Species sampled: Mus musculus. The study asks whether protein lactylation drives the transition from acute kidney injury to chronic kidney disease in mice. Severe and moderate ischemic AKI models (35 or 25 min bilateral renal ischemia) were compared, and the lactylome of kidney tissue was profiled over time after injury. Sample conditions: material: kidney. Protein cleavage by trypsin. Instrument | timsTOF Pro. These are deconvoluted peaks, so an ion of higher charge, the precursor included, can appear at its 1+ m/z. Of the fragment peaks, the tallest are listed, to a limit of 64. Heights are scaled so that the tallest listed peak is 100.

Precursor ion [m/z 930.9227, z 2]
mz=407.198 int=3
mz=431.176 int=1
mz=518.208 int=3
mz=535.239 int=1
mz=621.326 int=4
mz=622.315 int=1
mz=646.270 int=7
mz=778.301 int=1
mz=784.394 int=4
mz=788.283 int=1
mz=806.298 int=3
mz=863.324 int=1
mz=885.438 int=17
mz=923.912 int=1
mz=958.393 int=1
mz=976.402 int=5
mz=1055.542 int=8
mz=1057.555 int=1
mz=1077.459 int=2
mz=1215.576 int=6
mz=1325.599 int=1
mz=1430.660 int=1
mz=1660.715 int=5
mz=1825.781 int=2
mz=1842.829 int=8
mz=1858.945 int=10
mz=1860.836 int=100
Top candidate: SLDDSQC[+57.0215]GITYK[+86.0368]MEK 0.90
Molecular formula: C77H125N19O30S2
Theoretical neutral mass: 1859.8281 Da
Cleavages seen: 10 of 14
Protein's organism: Mus musculus
Measured neutral mass: 1859.831 Da
Peaks accounted for: 407.198 y3, 621.326 y4, 784.394 y5, 885.438 y6, 1055.542 y8, 1215.576 y9, 1430.660 y11, 1660.715 y13, 431.176 b4, 518.208 b5, 646.270 b6, 806.298 b7, 863.324 b8, 976.402 b9, 1077.459 b10, 788.283 b7-18, 958.393 b9-18, 778.301 a7, 1860.836 parent